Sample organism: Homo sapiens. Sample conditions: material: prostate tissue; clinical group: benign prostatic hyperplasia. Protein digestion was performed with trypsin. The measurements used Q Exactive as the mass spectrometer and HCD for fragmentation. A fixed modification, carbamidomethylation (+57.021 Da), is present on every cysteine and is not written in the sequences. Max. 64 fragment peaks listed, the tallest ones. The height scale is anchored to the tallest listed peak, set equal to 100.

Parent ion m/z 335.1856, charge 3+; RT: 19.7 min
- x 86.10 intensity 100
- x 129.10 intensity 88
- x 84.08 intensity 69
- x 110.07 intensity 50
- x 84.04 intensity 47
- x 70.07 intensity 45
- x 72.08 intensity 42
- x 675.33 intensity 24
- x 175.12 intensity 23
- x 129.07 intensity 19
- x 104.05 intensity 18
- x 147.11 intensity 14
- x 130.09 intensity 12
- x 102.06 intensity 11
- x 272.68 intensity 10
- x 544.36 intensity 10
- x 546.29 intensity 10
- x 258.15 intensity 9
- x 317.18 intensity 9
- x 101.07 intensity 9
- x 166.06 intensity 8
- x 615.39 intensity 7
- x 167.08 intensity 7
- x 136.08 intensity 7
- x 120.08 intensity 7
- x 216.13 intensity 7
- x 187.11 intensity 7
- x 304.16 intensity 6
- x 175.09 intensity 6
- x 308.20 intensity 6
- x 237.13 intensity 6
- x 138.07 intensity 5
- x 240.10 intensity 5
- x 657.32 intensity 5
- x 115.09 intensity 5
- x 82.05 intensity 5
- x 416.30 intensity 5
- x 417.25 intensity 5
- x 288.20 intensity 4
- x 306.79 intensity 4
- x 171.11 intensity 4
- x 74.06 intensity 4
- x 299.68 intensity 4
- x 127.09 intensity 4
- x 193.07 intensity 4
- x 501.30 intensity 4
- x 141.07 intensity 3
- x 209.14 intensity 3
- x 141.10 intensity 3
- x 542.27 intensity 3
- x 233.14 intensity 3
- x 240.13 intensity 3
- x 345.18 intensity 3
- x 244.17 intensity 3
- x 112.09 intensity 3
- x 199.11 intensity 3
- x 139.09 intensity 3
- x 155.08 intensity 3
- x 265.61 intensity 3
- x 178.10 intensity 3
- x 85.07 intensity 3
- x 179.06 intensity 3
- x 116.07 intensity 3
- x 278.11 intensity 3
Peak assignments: 175.12 (y1), 304.16 (y2), 417.25 (y3), 546.29 (y4), 675.33 (y5), 657.32 (y5-H2O), 345.18 (int(SKE)), 84.04 (imm. E-H2O), 84.08 (imm. K-NH3), 86.10 (imm. L/I), 102.06 (imm. E), 112.09 (imm. R-NH3)
Candidate: LSKEEIER
Est. probability: 85%
Next best: EQMAGALRK (confidence 10%)
The fragments do not clearly separate these candidates.
Theoretical neutral mass: 1002.5346 Da; Mass error: +0.4 ppm; Share of listed intensity explained: 38%; Cleavages seen: 5 of 7; Observed mass: 1002.535 Da